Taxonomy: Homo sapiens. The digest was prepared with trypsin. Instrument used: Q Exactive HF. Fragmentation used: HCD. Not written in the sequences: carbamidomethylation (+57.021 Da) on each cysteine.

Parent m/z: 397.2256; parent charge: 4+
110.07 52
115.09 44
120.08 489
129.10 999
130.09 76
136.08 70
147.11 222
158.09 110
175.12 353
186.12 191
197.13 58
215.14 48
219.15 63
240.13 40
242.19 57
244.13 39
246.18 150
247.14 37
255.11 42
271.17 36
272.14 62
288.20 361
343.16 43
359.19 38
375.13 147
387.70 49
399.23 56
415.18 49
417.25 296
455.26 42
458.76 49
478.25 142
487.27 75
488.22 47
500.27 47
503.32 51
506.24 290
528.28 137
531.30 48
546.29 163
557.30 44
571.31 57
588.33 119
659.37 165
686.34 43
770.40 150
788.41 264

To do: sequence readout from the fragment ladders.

With m/z 397.2256 and charge 4+, the precursor has a neutral mass of 1584.873 Da.

y ladder, starting at 19.018 for water plus a proton, read from the C-terminus:
y1 175.12: +156.10 = R
y2 288.20: +113.08 = L/I
y3 417.25: +129.05 = E
y4 546.29: +129.04 = E
y5 659.37: +113.08 = L/I
y6 788.41: +129.04 = E
Subtracting the last y ion from MH+: 797.47 = a gap, left open

The b series is read from the N-terminus and starts from a proton (1.007):
b2 242.19: +241.18 = possibly K + L/I (order not shown)
b4 500.27: +258.08 = a mass that would fit E + E

The complement of y 788.41 lies 298.21 from b 500.27: a gap, left open

Combined: [241.18][258.08][298.21]ELEELR. These steps give only the mass of each gap. L = Leu or Ile.

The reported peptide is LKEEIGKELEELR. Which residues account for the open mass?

241.18 Da is LK, whose residues add up to 241.179.
258.08 Da is EE, whose residues add up to 258.085.
298.21 Da is IGK, whose residues add up to 298.200.
Whole peptide: calculated 1584.872 Da, measured 1584.873.

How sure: almost certain
Fragment matches: [(158.09, "y1-NH3"), (175.12, "y1"), (242.19, "b2"), (271.17, "y2-NH3"), (288.20, "y2"), (399.23, "y3-H2O"), (417.25, "y3"), (455.26, "b8-H2O++"), (458.76, "y7++"), (487.27, "y8++"), (500.27, "b4"), (528.28, "y4-H2O"), (546.29, "y4"), (659.37, "y5"), (770.40, "y6-H2O"), (788.41, "y6")]